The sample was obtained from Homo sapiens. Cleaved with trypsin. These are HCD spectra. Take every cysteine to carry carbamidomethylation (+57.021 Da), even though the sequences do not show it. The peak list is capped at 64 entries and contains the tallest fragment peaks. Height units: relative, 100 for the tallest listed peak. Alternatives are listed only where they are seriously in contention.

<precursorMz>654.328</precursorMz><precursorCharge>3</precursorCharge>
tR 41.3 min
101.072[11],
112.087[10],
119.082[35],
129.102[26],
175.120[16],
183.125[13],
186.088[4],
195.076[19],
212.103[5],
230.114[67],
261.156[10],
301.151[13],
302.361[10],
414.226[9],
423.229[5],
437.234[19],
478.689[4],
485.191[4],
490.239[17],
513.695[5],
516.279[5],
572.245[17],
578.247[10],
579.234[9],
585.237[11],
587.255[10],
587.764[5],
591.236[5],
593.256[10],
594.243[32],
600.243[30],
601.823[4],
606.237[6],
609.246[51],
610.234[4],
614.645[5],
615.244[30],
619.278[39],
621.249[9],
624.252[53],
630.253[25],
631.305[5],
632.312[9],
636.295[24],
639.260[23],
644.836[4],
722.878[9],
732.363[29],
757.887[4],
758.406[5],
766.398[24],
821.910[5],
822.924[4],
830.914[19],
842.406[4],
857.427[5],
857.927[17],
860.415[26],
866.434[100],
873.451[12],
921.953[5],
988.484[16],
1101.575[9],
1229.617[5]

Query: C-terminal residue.
Arginine, symbol R.

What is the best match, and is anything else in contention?
TQAESSKQIQQLESNNR (99%)

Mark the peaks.
101.072: Imm-Q
112.087: Imm-R-NH3
175.120: y1
212.103: b2-H2O
230.114: b2
301.151: b3
490.239: y4
619.278: y5
722.878: y12 2+
732.363: b7
757.887: y13-NH3 2+
766.398: y13 2+
821.910: y14-H2O 2+
830.914: y14 2+
842.406: b8-H2O
857.427: y15-H2O 2+
857.927: y15-NH3 2+
860.415: b8
866.434: y15 2+
921.953: y16-NH3 2+
988.484: y8
1229.617: b11

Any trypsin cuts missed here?
Cleavage was missed after K7, for a total of 1.